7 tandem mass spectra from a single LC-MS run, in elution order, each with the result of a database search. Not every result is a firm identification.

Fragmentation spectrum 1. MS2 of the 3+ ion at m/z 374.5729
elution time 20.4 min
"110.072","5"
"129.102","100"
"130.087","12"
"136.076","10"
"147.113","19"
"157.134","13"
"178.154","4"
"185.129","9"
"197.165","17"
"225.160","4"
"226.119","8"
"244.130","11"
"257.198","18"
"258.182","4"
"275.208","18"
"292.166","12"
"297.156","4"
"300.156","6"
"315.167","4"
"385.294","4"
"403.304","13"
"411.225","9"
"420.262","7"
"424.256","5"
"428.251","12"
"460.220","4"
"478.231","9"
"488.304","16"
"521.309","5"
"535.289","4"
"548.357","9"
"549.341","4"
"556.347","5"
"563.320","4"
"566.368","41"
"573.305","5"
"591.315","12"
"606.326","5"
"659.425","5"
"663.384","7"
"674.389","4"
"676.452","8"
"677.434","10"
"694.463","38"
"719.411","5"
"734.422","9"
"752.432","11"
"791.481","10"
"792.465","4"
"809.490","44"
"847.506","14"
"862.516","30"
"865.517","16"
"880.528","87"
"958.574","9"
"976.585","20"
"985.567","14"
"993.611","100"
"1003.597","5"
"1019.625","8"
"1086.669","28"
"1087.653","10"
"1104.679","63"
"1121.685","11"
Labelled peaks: 129.102 y1-H2O+, 130.087 y1-NH3+, 136.076 immonium Y, 147.113 y1+, 157.134 int(LA-CO), 185.129 int(LA), 225.160 b2-NH3+, 244.130 int(DK), 257.198 y2-H2O+, 258.182 y2-NH3+, 275.208 y2+, 292.166 int(KY), 300.156 int(LAD), 315.167 int(ADK), 385.294 y3-H2O+, 403.304 y3+, 411.225 b4-NH3+, 420.262 int(KYK), 424.256 b7++, 428.251 b4+, 478.231 int(ADKY), 488.304 b8++, 535.289 int(DKYK), 548.357 y4-H2O+, 549.341 y4-NH3+, 556.347 b5+, 566.368 y4+, 677.434 y5-NH3+, 694.463 y5+, 719.411 b6+, 791.481 y6-H2O+, 792.465 y6-NH3+, 809.490 y6+, 847.506 b7+, 862.516 y7-H2O+, 880.528 y7+, 958.574 b8-NH3+, 976.585 y8-NH3+, 993.611 y8+
Suggested sequence: KLADKYKKK
Confidence in the match: 95%

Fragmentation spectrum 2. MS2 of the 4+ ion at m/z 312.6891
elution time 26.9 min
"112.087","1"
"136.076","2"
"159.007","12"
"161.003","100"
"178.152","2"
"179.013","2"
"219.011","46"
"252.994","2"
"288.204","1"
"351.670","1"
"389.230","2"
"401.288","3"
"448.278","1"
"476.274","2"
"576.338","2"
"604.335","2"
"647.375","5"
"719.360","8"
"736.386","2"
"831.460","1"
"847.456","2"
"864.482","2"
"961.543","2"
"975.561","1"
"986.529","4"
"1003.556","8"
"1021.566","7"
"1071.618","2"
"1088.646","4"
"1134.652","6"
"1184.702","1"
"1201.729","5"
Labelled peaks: 112.087 immonium R-NH3, 136.076 immonium Y, 351.670 b5-NH3++, 401.288 y3+, 448.278 a3+, 476.274 b3+, 576.338 a4+, 604.335 b4+, 719.360 b5+, 847.456 b6+, 975.561 a7+, 986.529 b7-NH3+, 1003.556 b7+
Suggested sequence: RRYQDKRLL
Confidence in the match: 90%

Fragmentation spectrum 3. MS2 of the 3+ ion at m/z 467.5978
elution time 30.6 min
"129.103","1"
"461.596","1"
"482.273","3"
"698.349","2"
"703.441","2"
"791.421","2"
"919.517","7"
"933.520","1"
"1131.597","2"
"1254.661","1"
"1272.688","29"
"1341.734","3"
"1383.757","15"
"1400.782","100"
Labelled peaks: 129.103 y1-H2O+, 461.596 prec-H2O+++, 482.273 b4+, 698.349 b6+, 703.441 y5+, 919.517 y7+, 1131.597 y9+, 1400.782 prec+
Suggested sequence: RLPDSELMRRK
Confidence in the match: 90%

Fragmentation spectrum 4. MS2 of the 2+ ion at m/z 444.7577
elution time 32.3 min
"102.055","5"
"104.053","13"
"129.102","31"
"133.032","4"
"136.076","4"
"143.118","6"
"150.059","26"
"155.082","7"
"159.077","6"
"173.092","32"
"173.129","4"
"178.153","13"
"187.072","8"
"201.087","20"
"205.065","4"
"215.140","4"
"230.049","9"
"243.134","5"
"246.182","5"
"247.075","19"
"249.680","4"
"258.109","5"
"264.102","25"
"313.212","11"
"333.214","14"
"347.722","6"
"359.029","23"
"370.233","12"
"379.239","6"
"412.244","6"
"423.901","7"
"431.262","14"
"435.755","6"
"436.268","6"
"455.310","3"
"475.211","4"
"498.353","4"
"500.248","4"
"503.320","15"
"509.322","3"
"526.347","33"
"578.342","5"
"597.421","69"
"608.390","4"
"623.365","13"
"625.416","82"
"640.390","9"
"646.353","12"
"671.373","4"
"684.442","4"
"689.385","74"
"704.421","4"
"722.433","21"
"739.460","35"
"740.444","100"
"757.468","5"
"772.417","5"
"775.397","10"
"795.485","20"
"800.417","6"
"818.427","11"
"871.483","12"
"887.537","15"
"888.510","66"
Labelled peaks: 104.053 immonium M, 150.059 y1+, 247.075 y2-NH3+, 264.102 y2+, 313.212 b6++, 370.233 b7++, 435.755 prec-H2O++, 455.310 b4+, 498.353 a5+, 509.322 b5-NH3+, 526.347 b5+, 597.421 a6+, 608.390 b6-NH3+, 625.416 b6+, 722.433 b7-NH3+, 739.460 b7+, 888.510 prec+
Suggested sequence: KRGLAVNM
Confidence in the match: 75%
Probable second peptide in the scan: AEGEGISKV (2+, m/z 445.23): 201.087 b2+, 246.182 y2+, 258.109 b3+, 333.214 y3+, 503.320 y5+, 689.385 y7+, 818.427 y8+

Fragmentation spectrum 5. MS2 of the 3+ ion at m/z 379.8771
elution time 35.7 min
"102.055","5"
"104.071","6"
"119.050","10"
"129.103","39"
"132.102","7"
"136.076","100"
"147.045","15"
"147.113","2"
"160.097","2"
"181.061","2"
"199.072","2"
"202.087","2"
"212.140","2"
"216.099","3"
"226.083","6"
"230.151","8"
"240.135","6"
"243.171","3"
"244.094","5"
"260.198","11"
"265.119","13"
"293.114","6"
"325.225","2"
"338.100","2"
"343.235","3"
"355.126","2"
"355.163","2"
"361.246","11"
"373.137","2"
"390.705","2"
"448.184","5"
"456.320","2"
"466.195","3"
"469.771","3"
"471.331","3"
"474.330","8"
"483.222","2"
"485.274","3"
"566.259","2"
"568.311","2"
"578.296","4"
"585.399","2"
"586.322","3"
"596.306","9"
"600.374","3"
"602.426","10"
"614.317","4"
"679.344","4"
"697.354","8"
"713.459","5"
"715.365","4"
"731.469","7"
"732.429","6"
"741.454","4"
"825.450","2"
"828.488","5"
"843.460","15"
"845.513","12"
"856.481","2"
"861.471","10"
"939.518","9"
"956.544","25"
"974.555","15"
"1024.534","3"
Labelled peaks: 102.055 immonium E, 132.102 y1+, 136.076 immonium Y, 212.140 int(TK-H2O), 216.099 int(EN-CO), 226.083 int(EN-H2O), 230.151 int(TK), 243.171 y2-NH3+, 244.094 int(EN), 260.198 y2+, 265.119 a2+, 293.114 b2+, 343.235 y3-H2O+, 355.126 int(ENE-H2O), 361.246 y3+, 373.137 int(ENE), 456.320 y4-H2O+, 471.331 int(KLTK), 474.330 y4+, 485.274 int(NEKL), 585.399 y5-NH3+, 602.426 y5+, 713.459 y6-H2O+, 731.469 y6+, 828.488 y7-NH3+, 845.513 y7+, 956.544 y8-H2O+, 974.555 y8+
Suggested sequence: YENEKLTKL
Confidence in the match: 99%

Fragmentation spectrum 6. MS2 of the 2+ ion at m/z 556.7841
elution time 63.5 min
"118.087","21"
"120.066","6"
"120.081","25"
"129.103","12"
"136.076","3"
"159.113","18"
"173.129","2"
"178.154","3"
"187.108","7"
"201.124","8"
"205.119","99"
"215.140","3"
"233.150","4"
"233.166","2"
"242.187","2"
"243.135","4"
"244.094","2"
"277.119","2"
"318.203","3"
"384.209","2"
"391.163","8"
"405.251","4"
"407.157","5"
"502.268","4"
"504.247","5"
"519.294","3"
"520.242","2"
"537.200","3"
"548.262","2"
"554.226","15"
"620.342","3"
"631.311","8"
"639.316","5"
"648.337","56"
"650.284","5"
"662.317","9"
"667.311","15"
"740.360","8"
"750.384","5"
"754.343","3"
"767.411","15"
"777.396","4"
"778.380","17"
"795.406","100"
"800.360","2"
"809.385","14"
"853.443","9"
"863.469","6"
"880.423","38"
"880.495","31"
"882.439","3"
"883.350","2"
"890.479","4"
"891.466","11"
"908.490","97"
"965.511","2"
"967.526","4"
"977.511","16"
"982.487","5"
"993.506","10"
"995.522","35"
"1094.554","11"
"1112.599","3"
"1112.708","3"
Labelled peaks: nothing assigned
Suggested sequence: not identified
A peptide near this m/z would explain some peaks: KIYNEFISV (2+, m/z 556.80): 118.087 y1+, 205.119 y2+, 242.187 b2+, 318.203 y3+, 405.251 b3+, 519.294 b4+, 648.337 b5+, 795.406 b6+, 908.490 b7+, 995.522 b8+

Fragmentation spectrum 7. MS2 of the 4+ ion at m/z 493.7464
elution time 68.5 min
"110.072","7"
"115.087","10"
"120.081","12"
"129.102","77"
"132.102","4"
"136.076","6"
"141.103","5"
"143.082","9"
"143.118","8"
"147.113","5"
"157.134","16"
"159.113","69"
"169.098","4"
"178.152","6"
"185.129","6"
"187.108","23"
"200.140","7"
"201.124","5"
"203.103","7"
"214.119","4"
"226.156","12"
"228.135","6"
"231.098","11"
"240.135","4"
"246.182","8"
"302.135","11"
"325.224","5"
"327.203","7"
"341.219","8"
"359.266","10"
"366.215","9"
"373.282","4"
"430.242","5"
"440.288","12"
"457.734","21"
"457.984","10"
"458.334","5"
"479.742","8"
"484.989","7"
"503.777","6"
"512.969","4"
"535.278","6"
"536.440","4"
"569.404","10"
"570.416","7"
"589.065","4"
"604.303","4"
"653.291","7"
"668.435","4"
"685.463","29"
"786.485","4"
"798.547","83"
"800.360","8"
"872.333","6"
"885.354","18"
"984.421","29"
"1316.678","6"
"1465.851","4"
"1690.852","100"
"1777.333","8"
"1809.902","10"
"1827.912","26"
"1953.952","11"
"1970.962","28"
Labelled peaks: 110.072 immonium H, 120.081 immonium F, 136.076 immonium Y, 430.242 y8++, 457.734 y15++++, 457.984 y15++++ 13C, 503.777 y9++, 535.278 y13+++, 1316.678 y11+, 1690.852 y14+, 1809.902 y15-H2O+, 1827.912 y15+
Suggested sequence: GSHSMRYFFTSVSRPGR
Confidence in the match: 90%
Probable second peptide in the scan: SVLNLVIVK (2+, m/z 492.83): 147.113 y1+, 187.108 b2+, 246.182 y2+, 359.266 y3+, 458.334 y4+, 685.463 y6+, 798.547 y7+

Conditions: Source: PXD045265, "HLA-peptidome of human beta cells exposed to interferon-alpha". Sample organism: Homo sapiens. Immunopeptidomics of the human ECN90 beta-cell line, resting or exposed to interferon-alpha, to see how the cytokine changes the HLA class I peptide repertoire. Only interferon-alpha-treated runs are present in this subset, with biological replicates split into odd and even HPLC fractions. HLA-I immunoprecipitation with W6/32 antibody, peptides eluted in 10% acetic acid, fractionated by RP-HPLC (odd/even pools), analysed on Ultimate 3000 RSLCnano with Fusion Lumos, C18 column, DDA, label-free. Conditions of this sample: strain: ECN90 beta-cell line; material: pancreatic beta cells; treatment: interferon-alpha; fraction: odd HPLC fractions pool. Keep in mind that nobody digested this sample with a protease before measuring it.